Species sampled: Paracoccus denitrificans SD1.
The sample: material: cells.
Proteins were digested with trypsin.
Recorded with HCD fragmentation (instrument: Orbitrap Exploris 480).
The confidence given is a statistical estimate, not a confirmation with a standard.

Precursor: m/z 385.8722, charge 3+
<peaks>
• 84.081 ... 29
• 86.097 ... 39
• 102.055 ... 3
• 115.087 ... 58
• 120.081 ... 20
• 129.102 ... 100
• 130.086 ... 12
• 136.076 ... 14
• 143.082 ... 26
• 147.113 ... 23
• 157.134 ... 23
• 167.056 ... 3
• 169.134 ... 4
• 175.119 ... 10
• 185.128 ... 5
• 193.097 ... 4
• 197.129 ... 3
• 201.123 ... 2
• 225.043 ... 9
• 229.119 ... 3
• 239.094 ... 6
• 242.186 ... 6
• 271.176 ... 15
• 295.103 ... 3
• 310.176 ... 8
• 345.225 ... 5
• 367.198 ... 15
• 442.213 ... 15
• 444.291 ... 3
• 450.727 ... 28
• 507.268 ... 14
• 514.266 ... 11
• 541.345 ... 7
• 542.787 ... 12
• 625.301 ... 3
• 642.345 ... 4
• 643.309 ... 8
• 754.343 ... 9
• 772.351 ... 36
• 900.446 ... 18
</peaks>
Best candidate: AALKEEFGYK, near certain, 99%
Modifications: none
Monoisotopic mass: 1154.5972 Da
Precursor mass error: -2.1 ppm
Share of listed intensity explained: 88%
Cleavages seen: 9 of 9
Protein match: Large ribosomal subunit protein uL5 (rplE, A1B039)
Protein's organism: Paracoccus denitrificans
Precursor neutral mass: 1154.595 Da
Order taken from the database: none
Fragment annotation: 129.102 y1-H2O+, 115.087 a2+, 86.097 imm. L/I, 772.351 y6+, 84.081 imm. K-NH3, 450.727 y7++, 143.082 b2+, 147.113 y1+, 157.134 AL-CO internal, 120.081 imm. F, 900.446 y7+, 367.198 y3+, 442.213 y7-NH3++, 136.076 imm. Y, 507.268 y8++, 130.086 y1-NH3+, 542.787 y9++, 514.266 y4+, 754.343 y6-H2O+, 643.309 y5+, 310.176 y2+, 242.186 LK internal, 185.128 AL internal, 642.345 b6+, 102.055 imm. E, 625.301 y5-H2O+